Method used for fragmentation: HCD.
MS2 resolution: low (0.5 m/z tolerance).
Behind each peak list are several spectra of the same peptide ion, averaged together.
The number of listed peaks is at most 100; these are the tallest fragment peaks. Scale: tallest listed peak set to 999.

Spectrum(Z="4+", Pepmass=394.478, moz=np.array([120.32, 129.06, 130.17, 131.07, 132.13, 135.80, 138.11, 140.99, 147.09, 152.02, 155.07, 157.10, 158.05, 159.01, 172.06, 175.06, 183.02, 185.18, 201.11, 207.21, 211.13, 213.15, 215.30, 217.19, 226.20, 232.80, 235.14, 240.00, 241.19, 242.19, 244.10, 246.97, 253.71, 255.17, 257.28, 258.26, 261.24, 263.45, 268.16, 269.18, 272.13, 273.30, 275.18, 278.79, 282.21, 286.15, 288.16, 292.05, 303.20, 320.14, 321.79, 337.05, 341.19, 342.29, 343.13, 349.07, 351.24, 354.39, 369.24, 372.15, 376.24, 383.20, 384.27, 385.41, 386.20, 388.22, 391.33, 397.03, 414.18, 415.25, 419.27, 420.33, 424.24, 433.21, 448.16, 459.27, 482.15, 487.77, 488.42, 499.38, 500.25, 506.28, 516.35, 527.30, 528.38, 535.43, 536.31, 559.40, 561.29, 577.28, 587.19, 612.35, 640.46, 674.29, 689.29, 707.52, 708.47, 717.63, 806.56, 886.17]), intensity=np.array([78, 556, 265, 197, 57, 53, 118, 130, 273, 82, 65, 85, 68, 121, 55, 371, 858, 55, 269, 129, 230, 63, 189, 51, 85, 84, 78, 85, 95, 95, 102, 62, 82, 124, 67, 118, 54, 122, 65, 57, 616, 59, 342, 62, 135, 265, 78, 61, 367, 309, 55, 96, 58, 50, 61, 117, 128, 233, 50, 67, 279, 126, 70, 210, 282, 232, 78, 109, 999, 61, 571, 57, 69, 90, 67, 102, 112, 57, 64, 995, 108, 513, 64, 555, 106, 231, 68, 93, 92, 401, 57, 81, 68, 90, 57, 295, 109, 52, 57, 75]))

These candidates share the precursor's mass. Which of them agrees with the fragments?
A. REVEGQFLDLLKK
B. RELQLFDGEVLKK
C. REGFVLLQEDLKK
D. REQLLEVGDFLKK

D (REQLLEVGDFLKK).

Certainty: 99%
Identified fragments:
- 147.09: y1
- 275.18: y2
- 138.11: y2++
- 388.22: y3
- 535.43: y4
- 707.52: y6
- 354.39: y6++
- 806.56: y7
- 286.15: b2
- 414.18: b3
- 527.30: b4
- 640.46: b5
- 385.41: b6++
- 376.24: b6-H2O++
- 386.20: a3
- 612.35: a5
- 129.06: a1 or y1-H2O
- 415.25: b3 isotope
- 528.38: b4 isotope
- 536.31: y4 isotope
- 708.47: y6 isotope